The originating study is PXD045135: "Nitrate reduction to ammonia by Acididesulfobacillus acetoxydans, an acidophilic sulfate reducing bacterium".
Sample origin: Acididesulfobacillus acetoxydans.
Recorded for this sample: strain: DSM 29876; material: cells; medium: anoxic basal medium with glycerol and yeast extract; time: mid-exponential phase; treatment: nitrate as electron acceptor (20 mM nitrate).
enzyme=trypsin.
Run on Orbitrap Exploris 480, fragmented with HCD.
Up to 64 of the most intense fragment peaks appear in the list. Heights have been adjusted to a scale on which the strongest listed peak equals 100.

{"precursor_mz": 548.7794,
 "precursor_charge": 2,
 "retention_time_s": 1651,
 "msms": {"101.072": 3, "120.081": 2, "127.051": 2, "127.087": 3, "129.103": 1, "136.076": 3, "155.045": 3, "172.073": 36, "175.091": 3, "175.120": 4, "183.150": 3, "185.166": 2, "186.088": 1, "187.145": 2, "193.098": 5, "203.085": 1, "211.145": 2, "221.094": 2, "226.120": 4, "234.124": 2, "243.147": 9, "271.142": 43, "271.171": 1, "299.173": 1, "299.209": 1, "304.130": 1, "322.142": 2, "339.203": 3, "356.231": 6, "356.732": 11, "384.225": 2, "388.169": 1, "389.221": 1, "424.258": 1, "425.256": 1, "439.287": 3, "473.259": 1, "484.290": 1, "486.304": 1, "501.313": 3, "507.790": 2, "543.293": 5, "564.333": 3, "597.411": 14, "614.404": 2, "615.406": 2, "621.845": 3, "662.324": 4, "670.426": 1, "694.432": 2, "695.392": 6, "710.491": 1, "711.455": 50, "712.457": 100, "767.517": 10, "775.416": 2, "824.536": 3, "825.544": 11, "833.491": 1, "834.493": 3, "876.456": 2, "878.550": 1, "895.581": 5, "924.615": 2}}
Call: GYTLDPFQR
Confidence in the match: 90%
Competing matches: none found
Formula: C50H73N13O15
Calculated monoisotopic mass: 1095.5349 Da
Ion assignments:
immonium Q: 101.07
immonium F: 120.08
immonium Y: 136.08
y1: 175.12
a2: 193.10
b2-H2O: 203.09
b2: 221.09
b3-H2O: 304.13
b3: 322.14
y5: 662.32
y6: 775.42
y7: 876.46
Another precursor seems to contribute: GNVIPIVNLR/2 at m/z 547.84, with b2 172.07, b3 271.14, b4 384.23, y4 501.31, y5 614.40, y6 711.46, y7 824.54